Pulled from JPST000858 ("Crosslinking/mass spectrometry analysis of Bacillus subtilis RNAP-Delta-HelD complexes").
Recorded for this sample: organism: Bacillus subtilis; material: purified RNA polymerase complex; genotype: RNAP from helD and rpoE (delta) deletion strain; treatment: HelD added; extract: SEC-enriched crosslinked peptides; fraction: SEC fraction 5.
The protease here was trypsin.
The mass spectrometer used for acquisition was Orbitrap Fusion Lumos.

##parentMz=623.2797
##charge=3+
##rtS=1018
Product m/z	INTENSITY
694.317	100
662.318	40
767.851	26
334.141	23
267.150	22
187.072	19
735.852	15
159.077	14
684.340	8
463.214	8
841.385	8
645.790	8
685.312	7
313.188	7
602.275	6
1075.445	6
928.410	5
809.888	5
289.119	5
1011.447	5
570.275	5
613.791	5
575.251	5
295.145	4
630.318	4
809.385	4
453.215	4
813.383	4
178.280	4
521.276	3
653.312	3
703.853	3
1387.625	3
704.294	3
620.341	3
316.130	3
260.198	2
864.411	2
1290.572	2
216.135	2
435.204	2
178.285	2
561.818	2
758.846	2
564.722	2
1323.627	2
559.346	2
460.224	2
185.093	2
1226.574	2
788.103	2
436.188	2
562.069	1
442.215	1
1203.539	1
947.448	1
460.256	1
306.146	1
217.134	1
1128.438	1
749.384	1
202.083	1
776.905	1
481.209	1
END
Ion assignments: [(260.198, "y2"), (521.276, "y4"), (684.340, "y5"), (813.383, "y6"), (928.410, "y7"), (1075.445, "y8"), (1203.539, "y9"), (602.275, "y9^2"), (1290.572, "y10"), (645.790, "y10^2"), (1387.625, "y11"), (694.317, "y11^2"), (767.851, "y12^2"), (841.385, "y13^2"), (187.072, "b2"), (334.141, "b3"), (481.209, "b4"), (620.341, "y5-64"), (749.384, "y6-64"), (864.411, "y7-64"), (1011.447, "y8-64"), (570.275, "y9-64^2"), (1226.574, "y10-64"), (613.791, "y10-64^2"), (1323.627, "y11-64"), (662.318, "y11-64^2"), (685.312, "y11-18^2"), (735.852, "y12-64^2"), (758.846, "y12-18^2"), (809.385, "y13-64^2"), (316.130, "b3-18"), (159.077, "a2"), (306.146, "a3"), (453.215, "a4"), (185.093, "int. PS"), (216.135, "int. SK"), (267.150, "int. FF-28"), (295.145, "int. FF"), (313.188, "int. PSK"), (460.224, "int. PSKM(ox)"), (460.256, "int. FPSK"), (575.251, "int. PSKM(ox)D"), (704.294, "int. PSKM(ox)DE"), (809.888, "y13-64^2 13C")]
What it could be:
1) GEFFPSKM(ox)DEYNM(ox)IK (confidence 99%)
Monoisotopic mass: 1866.8168 Da; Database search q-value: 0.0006; Measured neutral mass: 1866.817 Da; Residues whose order the peaks leave open: G1-E2, N12-M13, I14-K15